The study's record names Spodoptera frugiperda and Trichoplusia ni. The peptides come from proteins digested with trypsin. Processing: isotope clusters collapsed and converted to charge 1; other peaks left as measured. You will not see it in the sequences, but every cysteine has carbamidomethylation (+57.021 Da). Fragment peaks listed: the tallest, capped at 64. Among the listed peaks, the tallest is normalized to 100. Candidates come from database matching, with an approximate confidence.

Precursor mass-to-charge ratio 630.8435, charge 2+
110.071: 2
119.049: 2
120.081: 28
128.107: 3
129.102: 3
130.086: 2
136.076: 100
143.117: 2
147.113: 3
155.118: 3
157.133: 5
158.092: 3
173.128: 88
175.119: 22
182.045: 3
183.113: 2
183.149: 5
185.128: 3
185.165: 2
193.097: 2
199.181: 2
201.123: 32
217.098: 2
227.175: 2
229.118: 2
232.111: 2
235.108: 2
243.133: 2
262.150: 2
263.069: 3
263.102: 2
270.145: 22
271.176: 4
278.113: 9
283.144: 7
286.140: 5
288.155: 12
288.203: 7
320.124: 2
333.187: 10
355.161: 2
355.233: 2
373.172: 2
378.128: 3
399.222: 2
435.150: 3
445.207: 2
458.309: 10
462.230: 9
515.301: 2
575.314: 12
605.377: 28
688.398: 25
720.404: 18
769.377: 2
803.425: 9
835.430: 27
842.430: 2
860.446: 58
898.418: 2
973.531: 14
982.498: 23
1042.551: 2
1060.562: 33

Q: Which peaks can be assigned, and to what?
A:
* 175.12 = y1 +R
* 262.15 = y2 +S
* 333.19 = y3 +A
* 462.23 = y4 +E
* 575.31 = y5 +L
* 688.40 = y6 +L
* 803.43 = y7 +D
* 860.45 = y8 +G
* 973.53 = y9 +I
* 1060.56 = y10 +S
* 201.12 = b2 +SL
* 288.16 = b3 +S
* 158.09 = y1-NH3
* 445.21 = y4-NH3
* 842.43 = y8-H2O
* 1042.55 = y10-H2O
* 183.11 = b2-H2O
* 270.15 = b3-H2O
* 173.13 = a2
* 199.18 = internal-LL-CO
* 227.18 = internal-LL
* 229.12 = internal-DL
* 243.13 = internal-LE
* 286.14 = internal-IGD
* 373.17 = internal-SIGD
* 399.22 = internal-IGDL

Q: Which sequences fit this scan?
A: SLSIGDLLEASR, 99%

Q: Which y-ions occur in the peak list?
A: y1, y2, y3, y4, y5, y6, y7, y8, y9 and y10.

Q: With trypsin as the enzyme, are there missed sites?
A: There are none.